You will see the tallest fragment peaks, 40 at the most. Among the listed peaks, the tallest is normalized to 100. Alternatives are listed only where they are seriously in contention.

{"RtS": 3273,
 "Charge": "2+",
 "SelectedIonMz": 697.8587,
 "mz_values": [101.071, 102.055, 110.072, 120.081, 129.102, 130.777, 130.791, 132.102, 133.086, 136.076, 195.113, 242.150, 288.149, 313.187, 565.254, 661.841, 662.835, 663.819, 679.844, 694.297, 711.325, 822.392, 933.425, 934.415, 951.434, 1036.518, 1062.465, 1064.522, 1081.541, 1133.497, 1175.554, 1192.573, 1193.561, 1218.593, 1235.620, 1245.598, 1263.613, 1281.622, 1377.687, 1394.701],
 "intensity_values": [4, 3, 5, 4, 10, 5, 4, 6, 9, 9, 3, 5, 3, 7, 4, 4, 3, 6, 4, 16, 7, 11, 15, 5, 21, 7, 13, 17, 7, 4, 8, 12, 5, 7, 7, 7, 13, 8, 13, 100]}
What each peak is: 132.10 -> y1, 288.15 -> b2, 565.25 -> b4, 694.30 -> b5, 822.39 -> b6, 951.43 -> b7, 1064.52 -> b8, 1192.57 -> b9, 1263.61 -> b10, 313.19 -> y3-H2O, 933.43 -> b7-H2O, 934.42 -> b7-NH3, 1175.55 -> b9-NH3, 1245.60 -> b10-H2O, 1036.52 -> a8, 1235.62 -> a10, 1394.70 -> prec, 101.07 -> Imm-Q, 102.06 -> Imm-E, 136.08 -> Imm-Y
Top hit: MRYNEKELQAL [0.99]
Chemical formula: C60H99N17O19S
Share of listed intensity explained: 68%
Cleavages seen: 8 of 10
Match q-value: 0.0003
Measured neutral mass: 1393.703 Da

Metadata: The origin of the sample is Homo sapiens. Conditions of this sample: material: lung tumor tissue; clinical group: non-small cell lung carcinoma; extract: MHC class I immunoprecipitation (W6/32), eluted peptides. No protease was used to prepare these peptides. The instrument was orbitrap.